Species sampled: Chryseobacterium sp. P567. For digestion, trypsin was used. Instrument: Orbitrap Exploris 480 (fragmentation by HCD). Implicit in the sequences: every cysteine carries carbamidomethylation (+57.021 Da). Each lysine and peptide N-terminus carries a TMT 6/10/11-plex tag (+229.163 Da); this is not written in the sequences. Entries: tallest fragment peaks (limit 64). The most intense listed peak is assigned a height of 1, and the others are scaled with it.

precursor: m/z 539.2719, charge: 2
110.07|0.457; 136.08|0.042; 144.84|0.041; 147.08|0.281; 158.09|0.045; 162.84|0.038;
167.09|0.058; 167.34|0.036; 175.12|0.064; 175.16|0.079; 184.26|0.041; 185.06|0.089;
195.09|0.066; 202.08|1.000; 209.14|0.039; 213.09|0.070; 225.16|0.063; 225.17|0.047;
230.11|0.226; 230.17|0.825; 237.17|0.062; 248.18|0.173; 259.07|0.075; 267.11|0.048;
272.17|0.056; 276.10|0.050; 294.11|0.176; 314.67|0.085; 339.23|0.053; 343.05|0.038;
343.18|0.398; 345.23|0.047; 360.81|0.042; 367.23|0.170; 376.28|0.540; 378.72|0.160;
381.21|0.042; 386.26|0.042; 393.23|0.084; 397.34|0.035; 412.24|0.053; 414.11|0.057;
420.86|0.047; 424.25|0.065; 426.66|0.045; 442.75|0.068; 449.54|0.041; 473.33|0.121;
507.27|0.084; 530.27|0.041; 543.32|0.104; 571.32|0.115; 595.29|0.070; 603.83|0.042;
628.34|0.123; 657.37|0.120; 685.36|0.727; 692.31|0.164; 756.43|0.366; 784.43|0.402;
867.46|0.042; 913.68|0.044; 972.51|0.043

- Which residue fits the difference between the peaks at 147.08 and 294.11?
  The gap is 147.03, which matches methionine (M) with oxidation, residue mass 147.04.

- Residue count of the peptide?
  Number of residues: 8.

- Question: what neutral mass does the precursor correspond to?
  The expression (m/z − 1.00728) × 2 evaluates to 1076.529 Da.

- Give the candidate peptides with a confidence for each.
  HGFGGVM(ox)Q (confidence 0.99)

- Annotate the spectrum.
  147.08 is y1, 294.11 is y2, 367.23 is b1, 424.25 is b2, 571.32 is b3, 628.34 is b4, 314.67 is b4++, 685.36 is b5, 343.18 is b5++, 784.43 is b6, 230.11 is y2-CH4SO, 276.10 is y2-H2O, 339.23 is a1, 543.32 is a3, 657.37 is a5, 756.43 is a6, 507.27 is precursor-CH4SO++, 530.27 is precursor-H2O++, 110.07 is Imm-H, 230.17 is cleaved tag

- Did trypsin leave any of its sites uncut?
  No, none.

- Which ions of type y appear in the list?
  y1 and y2.

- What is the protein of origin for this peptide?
  Large ribosomal subunit protein uL3 (rplC, A0A1Z3W7B3, Chryseobacterium indologenes), residues 125 to 132; number of other genes with the same peptide: 1.